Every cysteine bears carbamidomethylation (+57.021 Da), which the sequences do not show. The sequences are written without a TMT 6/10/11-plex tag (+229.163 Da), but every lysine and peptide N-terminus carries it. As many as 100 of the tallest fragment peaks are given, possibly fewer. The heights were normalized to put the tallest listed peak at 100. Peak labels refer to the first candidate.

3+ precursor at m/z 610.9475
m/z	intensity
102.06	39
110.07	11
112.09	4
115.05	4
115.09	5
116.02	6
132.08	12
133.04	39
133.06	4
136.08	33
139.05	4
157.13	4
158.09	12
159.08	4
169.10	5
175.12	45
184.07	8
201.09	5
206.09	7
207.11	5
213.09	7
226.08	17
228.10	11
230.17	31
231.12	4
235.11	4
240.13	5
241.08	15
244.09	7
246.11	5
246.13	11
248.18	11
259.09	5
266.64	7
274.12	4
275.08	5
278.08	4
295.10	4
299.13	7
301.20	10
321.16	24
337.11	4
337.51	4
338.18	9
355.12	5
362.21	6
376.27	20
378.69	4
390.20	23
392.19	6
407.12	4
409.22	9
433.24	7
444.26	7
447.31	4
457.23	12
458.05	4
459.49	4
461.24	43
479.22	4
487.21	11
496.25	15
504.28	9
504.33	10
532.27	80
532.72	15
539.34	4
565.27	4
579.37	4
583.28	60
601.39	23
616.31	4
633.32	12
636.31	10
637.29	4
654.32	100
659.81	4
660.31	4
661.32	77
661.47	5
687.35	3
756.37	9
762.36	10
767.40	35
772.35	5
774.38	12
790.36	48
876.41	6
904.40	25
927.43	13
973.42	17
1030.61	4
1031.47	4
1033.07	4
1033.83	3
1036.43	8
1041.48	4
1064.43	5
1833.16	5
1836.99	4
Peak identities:
| m/z | ion |
|---|---|
| 175.12 | y1 +R |
| 338.18 | y2 +Y |
| 409.22 | y3 +A |
| 496.25 | y4 +S |
| 583.28 | y5 +S |
| 654.32 | y6 +A |
| 767.40 | y7 +L |
| 927.43 | y8 +C |
| 1041.48 | y9 +N |
| 390.20 | b1 +C |
| 461.24 | b2 +A |
| 532.27 | b3 +A |
| 661.32 | b4 +E |
| 790.36 | b5 +E |
| 904.40 | b6 +N |
| 1064.43 | b7 +C |
| 158.09 | y1-17 |
| 321.16 | y2-17 |
| 392.19 | y3-17 |
| 479.22 | y4-17 |
| 565.27 | y5-18 |
| 636.31 | y6-18 |
| 637.29 | y6-17 |
| 772.35 | b5-18 |
| 362.21 | a1 |
| 433.24 | a2 |
| 504.28 | a3 |
| 633.32 | a4 |
| 762.36 | a5 |
| 876.41 | a6 |
| 1036.43 | a7 |
| 159.08 | int. AS |
| 201.09 | int. AE |
| 207.11 | int. AY-28 |
| 226.08 | int. EN-18 |
| 228.10 | int. ASS-18 |
| 235.11 | int. AY |
| 241.08 | int. EE-18 |
| 244.09 | int. EN |
| 246.11 | int. ASS |
| 246.13 | int. CL-28 |
| 259.09 | int. EE |
| 274.12 | int. CL |
| 275.08 | int. NC |
| 102.06 | Imm-E |
| 112.09 | Imm-R-17 |
| 133.04 | Imm-C(cam) |
| 136.08 | Imm-Y |
| 230.17 | tag ion |
Match: CAAEENCLASSAYR
ID confidence: secure, 99%
Modifications: only the fixed ones; Monoisotopic mass: 1829.8239 Da; Intensity explained: 73%; Backbone bonds with an ion: 13 of 13; Source protein: Protein-lysine 6-oxidase (Lox, P28301); Taxon: Mus musculus

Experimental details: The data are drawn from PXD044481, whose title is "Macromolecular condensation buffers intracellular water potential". Material from Mus musculus was analysed. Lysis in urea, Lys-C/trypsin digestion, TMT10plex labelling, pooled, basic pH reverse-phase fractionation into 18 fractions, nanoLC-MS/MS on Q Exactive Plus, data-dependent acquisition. Sample details: material: primary lung fibroblasts; tmt channels: control, hypoosmotic, hyperosmotic, low temperature, high temperature (duplicates) mixed in one run. Proteins were digested with trypsin. Tandem mass spectra were obtained by HCD.